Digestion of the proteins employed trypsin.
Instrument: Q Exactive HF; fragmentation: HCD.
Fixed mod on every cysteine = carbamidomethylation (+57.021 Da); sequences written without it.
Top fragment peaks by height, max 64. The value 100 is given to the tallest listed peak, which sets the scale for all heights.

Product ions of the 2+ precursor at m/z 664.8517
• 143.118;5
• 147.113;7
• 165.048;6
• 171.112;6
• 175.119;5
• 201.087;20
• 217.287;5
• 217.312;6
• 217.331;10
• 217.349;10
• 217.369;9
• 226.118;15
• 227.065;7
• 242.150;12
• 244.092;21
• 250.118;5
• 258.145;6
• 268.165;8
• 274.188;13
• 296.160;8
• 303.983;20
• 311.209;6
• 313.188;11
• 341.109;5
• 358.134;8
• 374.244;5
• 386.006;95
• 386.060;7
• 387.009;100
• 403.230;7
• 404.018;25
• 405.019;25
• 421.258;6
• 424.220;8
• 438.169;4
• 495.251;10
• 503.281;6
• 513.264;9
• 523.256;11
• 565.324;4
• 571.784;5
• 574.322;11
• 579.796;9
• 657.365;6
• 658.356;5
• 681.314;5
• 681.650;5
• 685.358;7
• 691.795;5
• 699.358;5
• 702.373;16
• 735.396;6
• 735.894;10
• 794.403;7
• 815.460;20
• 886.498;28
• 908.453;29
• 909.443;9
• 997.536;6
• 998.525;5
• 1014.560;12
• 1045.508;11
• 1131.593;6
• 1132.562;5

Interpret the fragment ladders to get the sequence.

With a charge of 2+, the precursor at m/z 664.8517 amounts to 1327.689 Da as a neutral molecule.

The y ions, taken from the C-terminus, build up from water plus a proton (19.018):
y1 175.119: +156.101 = R
y2 274.188: +99.069 = V
y3 403.230: +129.042 = E
y5 681.314: +278.084 = maybe D + Y, or M + M(+15.99); order not shown
y6 794.403: +113.089 = L/I
y7 908.453: +114.050 = N
y8 1045.508: +137.055 = H
End of the y ladder to MH+: 283.19 = a stretch of undetermined residues

b fragments, read from the N-terminus, starting with one proton (1.007):
b2 171.112: +170.105 = maybe A + V, or G + L/I; order not shown
b4 421.258: +250.146 = maybe H + L/I; order not shown

Between the cleavages of b 171.112 and y 1045.508, by the precursor mass: 113.08 = L/I

So far the sequence reads [170.105 Da]LHNL[278.084 Da]EVR, with masses in place of the unread parts. Leu and Ile weigh the same, so both are written L.

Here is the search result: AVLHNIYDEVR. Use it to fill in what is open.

- AV: calculated 170.106, observed 170.105
- YD: calculated 278.090, observed 278.084
Peptide mass: 1327.688 Da (calculated).

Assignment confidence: 0.99
Peak labels:
908.453	y7
274.188	y2
1045.508	y8
523.256	y8 2+
579.796	y9 2+
909.443	b8-NH3
794.403	y6
403.230	y3
421.258	b4
171.112	b2
681.314	y5
143.118	a2
175.119	y1
Likely also present: EAIQAIQAEVQK, charge 2, m/z 664.36; its peaks: y1 147.113, b2 201.087, y4 503.281, b5 513.264, y5 574.322, y7 815.460, y8 886.498, y9 1014.560